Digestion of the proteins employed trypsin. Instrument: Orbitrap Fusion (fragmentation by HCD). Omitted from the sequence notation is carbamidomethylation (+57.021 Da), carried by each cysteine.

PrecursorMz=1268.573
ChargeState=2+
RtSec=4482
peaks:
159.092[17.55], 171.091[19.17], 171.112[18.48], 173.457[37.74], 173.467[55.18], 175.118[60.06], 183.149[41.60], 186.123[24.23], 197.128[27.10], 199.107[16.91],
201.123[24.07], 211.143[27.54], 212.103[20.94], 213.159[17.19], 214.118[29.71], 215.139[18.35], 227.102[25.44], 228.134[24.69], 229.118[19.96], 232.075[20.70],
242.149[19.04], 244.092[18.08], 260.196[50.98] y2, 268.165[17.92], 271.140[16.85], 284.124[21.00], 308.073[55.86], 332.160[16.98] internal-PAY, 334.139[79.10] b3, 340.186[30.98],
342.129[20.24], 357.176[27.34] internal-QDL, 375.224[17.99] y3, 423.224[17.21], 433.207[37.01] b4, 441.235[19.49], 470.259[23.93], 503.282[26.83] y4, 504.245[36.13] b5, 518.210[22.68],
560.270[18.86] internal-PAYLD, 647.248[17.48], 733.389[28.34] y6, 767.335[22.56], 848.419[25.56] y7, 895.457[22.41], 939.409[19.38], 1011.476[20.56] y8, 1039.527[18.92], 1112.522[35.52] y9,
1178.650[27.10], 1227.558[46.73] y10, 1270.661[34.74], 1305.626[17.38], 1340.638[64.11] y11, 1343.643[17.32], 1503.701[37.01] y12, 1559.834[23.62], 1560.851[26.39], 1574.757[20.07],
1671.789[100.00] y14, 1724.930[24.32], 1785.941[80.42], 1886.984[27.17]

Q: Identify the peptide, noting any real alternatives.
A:
1. ADFVACSNPAYLDTYDMVQDLK, high, 99%

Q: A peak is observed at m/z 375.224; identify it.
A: m/z 375.224 is identified as y3, representing the last 3 residues (DLK), charge 1+.

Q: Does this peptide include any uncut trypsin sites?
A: No site was missed.

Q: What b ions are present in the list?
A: b3, b4 and b5.